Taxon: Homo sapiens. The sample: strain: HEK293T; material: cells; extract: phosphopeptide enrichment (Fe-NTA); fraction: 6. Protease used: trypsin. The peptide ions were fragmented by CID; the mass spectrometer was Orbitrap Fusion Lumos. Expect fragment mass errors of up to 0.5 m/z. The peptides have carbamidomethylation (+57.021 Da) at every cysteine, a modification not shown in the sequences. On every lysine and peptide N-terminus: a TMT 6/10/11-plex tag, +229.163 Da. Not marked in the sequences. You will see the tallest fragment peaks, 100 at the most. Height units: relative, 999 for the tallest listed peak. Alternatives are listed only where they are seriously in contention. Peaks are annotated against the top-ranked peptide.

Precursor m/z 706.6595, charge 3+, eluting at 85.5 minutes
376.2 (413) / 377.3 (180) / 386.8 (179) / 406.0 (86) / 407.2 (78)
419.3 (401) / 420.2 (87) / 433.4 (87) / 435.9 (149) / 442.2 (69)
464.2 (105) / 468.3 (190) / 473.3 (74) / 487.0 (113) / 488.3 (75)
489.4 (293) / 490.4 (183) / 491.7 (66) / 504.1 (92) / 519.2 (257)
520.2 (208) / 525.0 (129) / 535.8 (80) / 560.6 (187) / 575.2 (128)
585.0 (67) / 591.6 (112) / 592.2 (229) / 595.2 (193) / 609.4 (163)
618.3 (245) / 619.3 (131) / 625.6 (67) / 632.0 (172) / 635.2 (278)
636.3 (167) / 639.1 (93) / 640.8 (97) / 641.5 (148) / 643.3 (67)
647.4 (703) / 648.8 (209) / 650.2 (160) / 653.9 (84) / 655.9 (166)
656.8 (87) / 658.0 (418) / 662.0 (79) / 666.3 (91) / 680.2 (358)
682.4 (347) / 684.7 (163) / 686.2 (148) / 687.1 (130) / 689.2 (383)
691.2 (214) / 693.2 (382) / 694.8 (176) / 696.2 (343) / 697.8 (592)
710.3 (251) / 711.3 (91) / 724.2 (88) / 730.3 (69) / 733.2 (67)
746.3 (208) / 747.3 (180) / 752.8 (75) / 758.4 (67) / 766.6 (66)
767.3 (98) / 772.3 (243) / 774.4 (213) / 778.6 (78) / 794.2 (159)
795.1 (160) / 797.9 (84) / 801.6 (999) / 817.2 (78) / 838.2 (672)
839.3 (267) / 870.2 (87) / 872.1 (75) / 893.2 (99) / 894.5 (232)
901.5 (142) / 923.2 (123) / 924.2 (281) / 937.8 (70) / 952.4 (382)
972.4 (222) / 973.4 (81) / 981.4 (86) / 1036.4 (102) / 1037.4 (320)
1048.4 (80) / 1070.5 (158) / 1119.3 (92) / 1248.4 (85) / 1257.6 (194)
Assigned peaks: 419.3 -> y3 | 420.2 -> y3 iso1 | 464.2 -> b2 | 488.3 -> y4-H3PO4 | 525.0 -> b7++ | 535.8 -> y8++ | 592.2 -> y9++ | 595.2 -> b3 | 635.2 -> y5-H3PO4 | 640.8 -> y10++ | 693.2 -> b10++ | 710.3 -> b4 | 711.3 -> b4 iso1 | 733.2 -> y5 | 772.3 -> y6-H3PO4 | 801.6 -> b12-H3PO4++ | 838.2 -> b5 | 839.3 -> b5 iso1 | 870.2 -> y6 | 901.5 -> y14++ | 972.4 -> b14++ or y8-H3PO4 | 1048.4 -> b7 | 1070.5 -> y8 | 1248.4 -> b9
Sequence: SFMDQPLAEHFS[Phospho]PFR (99%)
Chemical formula: C91[13C]4H138N22[15N]O28PS | Theoretical neutral mass: 2116.9645 Da | Taxon: Homo sapiens | Precursor neutral mass: 2116.957 Da | Order not fixed by the main ion series: A8-E9, F11-S12, P13-R15